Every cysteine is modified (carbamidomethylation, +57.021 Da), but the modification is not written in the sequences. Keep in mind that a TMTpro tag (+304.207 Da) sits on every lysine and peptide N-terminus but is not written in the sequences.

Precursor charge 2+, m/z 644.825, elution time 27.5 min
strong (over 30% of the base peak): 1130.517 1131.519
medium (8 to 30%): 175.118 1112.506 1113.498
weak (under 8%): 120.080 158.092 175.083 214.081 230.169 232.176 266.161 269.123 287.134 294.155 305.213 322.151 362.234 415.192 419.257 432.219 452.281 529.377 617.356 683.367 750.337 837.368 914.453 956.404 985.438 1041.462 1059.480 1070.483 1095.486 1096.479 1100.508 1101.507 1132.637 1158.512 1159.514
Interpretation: FSGSSSGAER
Assignment confidence: 99%
Modified residues: only the fixed ones | Calculated mass: 1287.6380 Da | Share of listed intensity explained: 16% | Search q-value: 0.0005 | Residues whose order the peaks leave open: G3-S4, A8-E9
Peak assignments: 175.12 (y1); 432.22 (y4); 750.34 (y8); 837.37 (y9); 452.28 (b1); 683.37 (b4); 914.45 (b7); 158.09 (y1-NH3); 287.13 (y2-NH3); 415.19 (y4-NH3); 120.08 (imm. F); 305.21 (whole tag)

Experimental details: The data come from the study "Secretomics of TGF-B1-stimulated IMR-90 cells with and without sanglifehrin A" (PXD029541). In terms of species, the sample is from Homo sapiens. The study asks whether the natural product sanglifehrin A, which targets the collagen chaperone cyclophilin B, reduces collagen secretion by activated myofibroblasts. The secreted proteins of TGF-beta1-stimulated IMR-90 lung fibroblasts, with and without sanglifehrin A, were profiled by TMT-labelled quantitative proteomics. Each run holds a fraction of one multiplexed pool. Experimental condition: strain: IMR-90; material: lung fibroblast culture supernatant (secretome); method: TMT multiplexed, Orbitrap Fusion Lumos; extract: tryptic peptides. For digestion, trypsin was used.